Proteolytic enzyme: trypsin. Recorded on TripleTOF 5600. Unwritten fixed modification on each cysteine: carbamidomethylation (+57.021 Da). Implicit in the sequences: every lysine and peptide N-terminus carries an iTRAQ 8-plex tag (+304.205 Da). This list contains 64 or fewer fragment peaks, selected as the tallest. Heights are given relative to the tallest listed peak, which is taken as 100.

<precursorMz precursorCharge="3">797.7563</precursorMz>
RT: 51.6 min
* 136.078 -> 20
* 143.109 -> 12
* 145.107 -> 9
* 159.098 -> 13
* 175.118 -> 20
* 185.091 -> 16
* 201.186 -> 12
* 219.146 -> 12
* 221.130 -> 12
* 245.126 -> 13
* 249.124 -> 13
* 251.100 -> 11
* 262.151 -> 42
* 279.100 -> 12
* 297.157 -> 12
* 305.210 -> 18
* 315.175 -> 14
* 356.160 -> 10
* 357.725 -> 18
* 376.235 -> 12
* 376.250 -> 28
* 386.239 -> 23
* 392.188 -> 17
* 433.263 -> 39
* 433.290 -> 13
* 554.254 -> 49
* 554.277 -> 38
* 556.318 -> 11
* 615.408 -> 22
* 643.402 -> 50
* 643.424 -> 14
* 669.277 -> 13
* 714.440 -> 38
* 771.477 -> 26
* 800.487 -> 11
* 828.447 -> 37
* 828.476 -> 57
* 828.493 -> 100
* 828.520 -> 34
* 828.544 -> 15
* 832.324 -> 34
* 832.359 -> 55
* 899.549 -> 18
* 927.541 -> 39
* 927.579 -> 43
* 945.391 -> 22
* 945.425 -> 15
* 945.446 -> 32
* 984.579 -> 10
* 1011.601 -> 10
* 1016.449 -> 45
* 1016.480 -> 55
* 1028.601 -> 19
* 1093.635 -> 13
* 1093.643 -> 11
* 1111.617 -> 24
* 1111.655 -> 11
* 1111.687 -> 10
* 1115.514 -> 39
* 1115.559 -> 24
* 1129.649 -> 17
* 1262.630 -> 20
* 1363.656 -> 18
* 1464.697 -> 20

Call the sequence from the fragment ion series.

In neutral form, the 3+ precursor at m/z 797.7563 has a mass of 2390.247 Da.

y ladder, read from the C-terminal end, beginning with water plus a proton (19.018):
y1 175.118: +156.100 = R
y2 262.151: +87.033 = S
y4 554.254: +292.103 = maybe E + Y; order not shown
y5 669.277: +115.023 = D
y6 832.359: +163.082 = Y
y7 945.425: +113.066 = L/I
y8 1016.480: +71.055 = A
y10 1262.630: +246.150 = maybe F + V; order not shown
Spacing between the final y ion and MH+: 1128.62 = a gap that this step does not resolve

b series (read from the N-terminus; start 1.007, a proton):
b1 376.250: +375.243 = A with the terminal +304.21
b2 433.263: +57.013 = G
b4 643.402: +210.139 = maybe L/I + P; order not shown
b5 714.440: +71.038 = A
b6 771.477: +57.037 = G
b7 828.493: +57.016 = G
b9 1028.601: +200.108 = maybe L/I + S, or T + V; order not shown
b10 1129.649: +101.048 = T

Partial sequence: AG<210.139>AGG<200.108>T<246.150>ALYD<292.103>SR. Read L as L or I.

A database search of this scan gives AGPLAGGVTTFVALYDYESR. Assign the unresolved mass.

PL accounts for the 210.139 gap (calc. 210.137).
VT accounts for the 200.108 gap (calc. 200.116).
FV accounts for the 246.150 gap (calc. 246.137).
YE accounts for the 292.103 gap (calc. 292.106).
Its calculated mass is 2390.242 Da, and the precursor gives 2390.247.

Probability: 99%
Annotation:
- y1, 175.118
- y2, 262.151
- y4, 554.254
- y5, 669.277
- y6, 832.359
- y7, 945.425
- y8, 1016.480
- y10, 1262.630
- y11, 1363.656
- y12, 1464.697
- b1, 376.250
- b2, 433.263
- b4, 643.402
- b5, 714.440
- b6, 771.477
- b7, 828.493
- b8, 927.541
- b9, 1028.601
- b10, 1129.649
- y2-NH3, 245.126
- b10-H2O, 1111.655
- a4, 615.408
- a7, 800.487
- internal-TF, 249.124
- imm(Y), 136.078
- intact tag, 305.210